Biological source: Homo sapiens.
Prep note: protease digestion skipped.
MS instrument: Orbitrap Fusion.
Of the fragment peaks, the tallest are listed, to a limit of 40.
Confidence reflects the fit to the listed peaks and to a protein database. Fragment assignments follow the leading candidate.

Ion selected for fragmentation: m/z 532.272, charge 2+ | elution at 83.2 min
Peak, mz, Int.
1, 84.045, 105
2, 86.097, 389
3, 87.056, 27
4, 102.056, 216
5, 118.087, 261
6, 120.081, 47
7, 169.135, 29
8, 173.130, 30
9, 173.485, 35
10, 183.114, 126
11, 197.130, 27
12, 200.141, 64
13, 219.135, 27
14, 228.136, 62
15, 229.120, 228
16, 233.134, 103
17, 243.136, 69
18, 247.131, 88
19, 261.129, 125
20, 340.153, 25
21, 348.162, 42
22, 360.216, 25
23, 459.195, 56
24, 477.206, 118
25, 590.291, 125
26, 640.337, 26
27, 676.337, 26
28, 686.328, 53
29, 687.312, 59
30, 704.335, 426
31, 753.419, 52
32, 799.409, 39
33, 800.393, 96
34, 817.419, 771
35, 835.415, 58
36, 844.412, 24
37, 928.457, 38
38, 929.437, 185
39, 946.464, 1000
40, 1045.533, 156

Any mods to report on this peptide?
Yes, oxidation on M1.

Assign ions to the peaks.
imm. E-H2O 84.045 | imm. L/I 86.097 | imm. N 87.056 | imm. E 102.056 | y(1) 118.087 | b(2)-CH4SO 197.130 | int. LN-CO 200.141 | int. LN 228.136 | y(2)-H2O 229.120 | a(2) 233.134 | int. EL 243.136 | y(2) 247.131 | b(2) 261.129 | b(3) 348.162 | y(3) 360.216 | b(4)-H2O 459.195 | b(4) 477.206 | b(5) 590.291 | b(6)-CH4SO 640.337 | a(6) 676.337 | b(6)-H2O 686.328 | b(6)-NH3 687.312 | b(6) 704.335 | b(7)-CH4SO 753.419 | b(7)-H2O 799.409 | b(7)-NH3 800.393 | b(7) 817.419 | b(8)-H2O 928.457 | b(8)-NH3 929.437 | b(8) 946.464

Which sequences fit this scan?
M[Oxidation]LSELNLEV
Conf.: high

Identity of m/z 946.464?
m/z 946.464 is b(8): the first 8 residues (MLSELNLE), charge 1+.

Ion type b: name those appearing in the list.
b2, b3, b4, b5, b6, b7 and b8.